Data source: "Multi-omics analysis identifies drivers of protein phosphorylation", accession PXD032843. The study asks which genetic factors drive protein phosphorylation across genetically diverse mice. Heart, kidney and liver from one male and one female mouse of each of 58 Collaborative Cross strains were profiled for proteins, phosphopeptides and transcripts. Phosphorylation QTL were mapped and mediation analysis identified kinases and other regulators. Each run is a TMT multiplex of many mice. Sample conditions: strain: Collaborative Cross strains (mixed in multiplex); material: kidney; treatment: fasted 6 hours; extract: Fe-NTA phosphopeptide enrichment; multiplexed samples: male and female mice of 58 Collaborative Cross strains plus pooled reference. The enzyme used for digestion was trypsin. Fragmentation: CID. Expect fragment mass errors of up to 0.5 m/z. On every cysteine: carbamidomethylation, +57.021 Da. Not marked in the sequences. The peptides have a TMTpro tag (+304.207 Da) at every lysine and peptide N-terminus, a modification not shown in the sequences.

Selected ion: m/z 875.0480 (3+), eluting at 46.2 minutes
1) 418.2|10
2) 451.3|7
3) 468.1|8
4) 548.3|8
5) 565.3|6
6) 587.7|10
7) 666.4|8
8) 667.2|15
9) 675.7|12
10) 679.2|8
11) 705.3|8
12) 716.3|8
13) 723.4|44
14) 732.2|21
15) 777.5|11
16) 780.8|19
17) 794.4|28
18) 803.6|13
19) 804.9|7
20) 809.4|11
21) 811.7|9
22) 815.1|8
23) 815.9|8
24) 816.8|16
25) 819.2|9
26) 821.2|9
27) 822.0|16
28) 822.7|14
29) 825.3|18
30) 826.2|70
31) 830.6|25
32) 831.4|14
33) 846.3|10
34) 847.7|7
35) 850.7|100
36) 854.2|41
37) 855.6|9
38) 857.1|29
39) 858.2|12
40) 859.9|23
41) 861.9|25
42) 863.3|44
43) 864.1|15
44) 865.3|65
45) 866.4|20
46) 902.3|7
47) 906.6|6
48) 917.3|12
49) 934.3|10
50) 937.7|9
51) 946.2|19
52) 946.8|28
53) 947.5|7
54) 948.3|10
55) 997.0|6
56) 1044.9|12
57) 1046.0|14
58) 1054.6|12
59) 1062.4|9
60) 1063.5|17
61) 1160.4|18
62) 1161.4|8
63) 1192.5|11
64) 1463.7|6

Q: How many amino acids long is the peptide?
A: 21 residues.

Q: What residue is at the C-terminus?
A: The residue is arginine (R).

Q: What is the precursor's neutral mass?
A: Evaluating 3 × (m/z − 1.00728) gives 2622.122 Da.

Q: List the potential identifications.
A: DCVDAPTEGTLNENAS(ph)FGDAR
Match confidence: 99%

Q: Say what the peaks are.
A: y(4) (418.2), y(5)-NH3 (548.3), y(5) (565.3), b(10)^2+ (675.7), y(7)-H3PO4 (705.3), y(13)^2+ (716.3), b(11)-H2O^2+ (723.4), y(6) (732.2), b(4) (794.4), b(13)^2+ (854.2), b(5) (865.3), b(5) isotope (866.4), y(8) (917.3), b(17)-H3PO4^2+ (1054.6), y(10)-H3PO4 (1062.4), b(7) (1063.5), y(10) (1160.4), y(10) isotope (1161.4), b(8) (1192.5), b(11) (1463.7)

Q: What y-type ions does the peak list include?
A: y4, y5, y6, y8, y10 and y13.

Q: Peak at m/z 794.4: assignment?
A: You are looking at b(4) at m/z 794.4, which corresponds to the first 4 residues (DCVD), charge 1+.